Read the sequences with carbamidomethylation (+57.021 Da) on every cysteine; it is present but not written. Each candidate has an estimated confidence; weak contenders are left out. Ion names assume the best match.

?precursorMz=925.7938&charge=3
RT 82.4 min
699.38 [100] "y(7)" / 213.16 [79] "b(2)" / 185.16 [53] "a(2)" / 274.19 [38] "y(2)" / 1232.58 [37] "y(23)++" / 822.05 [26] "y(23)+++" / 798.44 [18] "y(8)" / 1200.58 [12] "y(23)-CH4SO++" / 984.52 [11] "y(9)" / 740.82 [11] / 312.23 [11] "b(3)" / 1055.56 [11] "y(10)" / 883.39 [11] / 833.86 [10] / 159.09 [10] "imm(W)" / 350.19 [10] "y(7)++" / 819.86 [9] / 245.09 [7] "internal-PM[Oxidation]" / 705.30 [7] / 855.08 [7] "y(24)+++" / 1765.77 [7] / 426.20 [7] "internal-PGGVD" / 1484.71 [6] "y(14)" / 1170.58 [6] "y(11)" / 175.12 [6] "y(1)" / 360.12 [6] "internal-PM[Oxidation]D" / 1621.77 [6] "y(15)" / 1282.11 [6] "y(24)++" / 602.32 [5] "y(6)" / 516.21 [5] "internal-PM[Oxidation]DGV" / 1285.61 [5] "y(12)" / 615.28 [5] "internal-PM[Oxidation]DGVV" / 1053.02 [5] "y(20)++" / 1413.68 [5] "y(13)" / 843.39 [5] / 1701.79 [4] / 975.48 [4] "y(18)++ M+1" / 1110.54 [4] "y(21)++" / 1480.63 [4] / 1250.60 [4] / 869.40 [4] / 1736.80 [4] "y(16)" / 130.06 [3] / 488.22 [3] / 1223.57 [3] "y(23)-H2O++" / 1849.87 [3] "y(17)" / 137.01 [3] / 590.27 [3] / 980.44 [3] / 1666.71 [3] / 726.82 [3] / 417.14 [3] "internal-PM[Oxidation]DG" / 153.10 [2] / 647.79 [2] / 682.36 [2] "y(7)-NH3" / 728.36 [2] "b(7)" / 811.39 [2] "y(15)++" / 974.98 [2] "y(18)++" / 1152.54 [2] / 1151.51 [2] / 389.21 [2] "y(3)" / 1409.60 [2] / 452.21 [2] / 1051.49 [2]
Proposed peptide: VIVPM[Oxidation]DGVVLDHAQDDAWVPGGVDVR
How sure: firm
Mods: oxidation on M5 | Calculated mass: 2774.3698 Da | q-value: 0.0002 | Organism: Nitrososphaera viennensis | Precursor neutral mass: 2774.360 Da | Residues the ladder does not order: V1-I2, P4-M5, G21-V23

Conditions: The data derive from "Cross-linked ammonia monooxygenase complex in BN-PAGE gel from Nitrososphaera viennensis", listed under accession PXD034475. The sample is from Nitrososphaera viennensis EN76. The sample: strain: EN76; material: membrane protein complex (ammonia monooxygenase band); treatment: DSSO cross-linking; medium: freshwater medium with ammonium chloride and pyruvate, continuous culture; extract: DDM membrane extract, BN-PAGE band 7. The peptides come from proteins digested with trypsin. Instrument = Q Exactive HF; fragmentation = HCD.